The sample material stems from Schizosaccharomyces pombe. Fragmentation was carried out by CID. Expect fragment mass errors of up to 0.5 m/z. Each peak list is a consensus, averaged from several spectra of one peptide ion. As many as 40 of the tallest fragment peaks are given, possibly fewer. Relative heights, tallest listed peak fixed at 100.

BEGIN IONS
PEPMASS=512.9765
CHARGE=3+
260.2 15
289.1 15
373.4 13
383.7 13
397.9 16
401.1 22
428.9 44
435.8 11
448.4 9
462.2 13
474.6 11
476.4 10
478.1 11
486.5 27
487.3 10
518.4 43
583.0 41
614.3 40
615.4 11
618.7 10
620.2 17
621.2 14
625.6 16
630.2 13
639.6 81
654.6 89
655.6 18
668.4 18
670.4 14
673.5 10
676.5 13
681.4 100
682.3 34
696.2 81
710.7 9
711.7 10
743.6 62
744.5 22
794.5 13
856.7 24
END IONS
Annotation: 260.2 is y(2)+ +LK, 373.4 is y(3)+ +I, 486.5 is y(4)+ +I, 743.6 is y(6)+ +EQ, 856.7 is y(7)+ +L, 428.9 is y(7)++, 518.4 is b(4)+, 681.4 is b(5)+ +Y, 794.5 is b(6)+ +L, 397.9 is b(6)++, 462.2 is b(7)++ +E, 583.0 is b(9)++ +QI, 639.6 is b(10)++ +I, 696.2 is b(11)++ +L, 682.3 is b(5)+ iso1, 744.5 is y(6)+ iso1
ID: RTFLYLEQIILK, 0.99
Monoisotopic mass: 1535.9076 Da; Matched intensity: 60%; Backbone bonds with an ion: 8 of 11; Protein match: 60S ribosomal export protein nmd3 (nmd3, Q09817); Residues: 173-184